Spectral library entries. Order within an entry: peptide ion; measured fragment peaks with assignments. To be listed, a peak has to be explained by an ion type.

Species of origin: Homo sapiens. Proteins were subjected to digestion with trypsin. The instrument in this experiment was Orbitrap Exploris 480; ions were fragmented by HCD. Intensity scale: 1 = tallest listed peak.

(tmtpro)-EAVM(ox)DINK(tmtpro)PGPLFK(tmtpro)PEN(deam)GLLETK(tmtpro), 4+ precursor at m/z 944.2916
- 120.0806|0.08 (immonium F)
- 305.2137|0.40 (cleaved tag)
- 434.2559|0.25 (b1)
- 451.3190|0.36 (y1)
- 505.2933|0.18 (b2)
- 552.3664|0.30 (y2)
- 576.3668|0.25 (a3)
- 604.3613|0.23 (b3)
- 681.4089|0.27 (y3)
- 763.4289|0.67 (b8²⁺)
- 794.4922|0.19 (y4)
- 802.4221|0.26 (b5-CH4SO)
- 823.8137|0.19 (b14³⁺)
- 840.4655|0.08 (b10²⁺)
- 866.4219|0.23 (b5)
- 869.5137|0.11 (y10²⁺)
- 915.5056|0.09 (b6-CH4SO)
- 928.2910|0.74 (precursor-CH4SO⁴⁺)
- 928.5415|0.92 (precursor-CH4SO⁴⁺ iso1)
- 937.5217|0.22 (b17³⁺)
- 940.0383|0.09 (precursor-NH3⁴⁺)
- 964.5983|1.00 (y6)
- 970.2462|0.09 (y18³⁺)
- 979.5062|0.10 (b6)
- 1029.5444|0.10 (b7-CH4SO)
- 1048.1195|0.11 (y13²⁺)
- 1079.6244|0.26 (y7)
- 1093.5432|0.09 (b7)
- 1125.1539|0.61 (y15²⁺)
- 1305.7208|0.68 (y9)
Estimated confidence: 99%

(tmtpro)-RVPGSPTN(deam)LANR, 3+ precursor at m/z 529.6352
- 112.0867|0.16 (immonium R-NH3)
- 155.0812|0.07 (internal-PG)
- 158.0920|0.21 (y1-NH3)
- 175.1185|0.81 (y1)
- 231.1609|0.27 (b1²⁺)
- 272.1346|0.14 (y2-NH3)
- 305.2140|0.15 (cleaved tag)
- 314.1347|0.11 (internal-PTN(deam))
- 360.1988|0.09 (y3)
- 393.7083|0.12 (y7²⁺)
- 456.2564|0.08 (y4-NH3)
- 473.2819|0.98 (y4)
- 543.3564|0.39 (b2-NH3)
- 557.8110|1.00 (b8²⁺)
- 588.3069|0.12 (y5)
- 614.3526|0.20 (b9²⁺)
- 649.8722|0.10 (b10²⁺)
- 689.3568|0.26 (y6)
- 697.4294|0.12 (b4-NH3)
- 784.4623|0.08 (b5-NH3)
- 786.4086|0.39 (y7)
- 873.4398|0.08 (y8)
- 930.4606|0.16 (y9)
- 1010.4932|0.07 (y10-NH3)
- 1027.5153|0.61 (y10)
- 1114.6179|0.08 (b8)
- 1126.5817|0.16 (y11)
Estimated confidence: 99%

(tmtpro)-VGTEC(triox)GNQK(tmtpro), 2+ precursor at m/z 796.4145
- 305.2138|0.33 (cleaved tag)
- 376.2871|0.31 (a1)
- 404.2819|1.00 (b1)
- 451.3189|0.48 (y1)
- 461.3035|0.15 (b2)
- 534.3553|0.04 (a3)
- 544.3383|0.02 (b3-H2O)
- 561.3670|0.03 (y2-H2O)
- 562.3505|0.25 (b3)
- 579.3773|0.25 (y2)
- 663.3975|0.08 (a4)
- 673.3823|0.06 (b4-H2O)
- 676.3934|0.05 (y3-NH3)
- 691.3930|0.60 (b4)
- 693.4202|0.19 (y3)
- 732.4326|0.03 (y4-H2O)
- 733.4144|0.18 (y4-NH3)
- 750.4411|0.95 (y4)
- 884.4086|0.04 (y5-NH3)
- 901.4347|0.06 (y5)
- 1170.5337|0.02 (y8-H2O)
- 1171.5234|0.02 (y8-NH3)
- 1188.5443|0.03 (y8)
Estimated confidence: 90%

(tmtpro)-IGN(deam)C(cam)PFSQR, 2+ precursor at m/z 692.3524
- 112.0866|0.03 (immonium R-NH3)
- 120.0805|0.03 (immonium F)
- 158.0920|0.03 (y1-NH3)
- 175.1184|0.15 (y1)
- 216.0975|0.03 (internal-SQ)
- 217.1331|0.04 (internal-PF-CO)
- 245.1274|0.02 (internal-PF)
- 305.2137|0.30 (cleaved tag)
- 373.1819|0.02 (y3-NH3)
- 390.2074|0.03 (y3)
- 390.3024|0.06 (a1)
- 418.2973|0.10 (b1)
- 475.3193|0.02 (b2)
- 590.3456|0.18 (b3)
- 617.3016|0.05 (y5-NH3)
- 634.3282|0.09 (y5)
- 750.3752|0.13 (b4)
- 776.3497|0.03 (y6-H2O)
- 777.3336|0.08 (y6-NH3)
- 794.3589|1.00 (y6)
- 891.3790|0.02 (y7-H2O)
- 909.3848|0.04 (y7)
- 966.4073|0.09 (y8)
- 966.4958|0.02 (a6)
- 994.4966|0.03 (b6)
Estimated confidence: 99%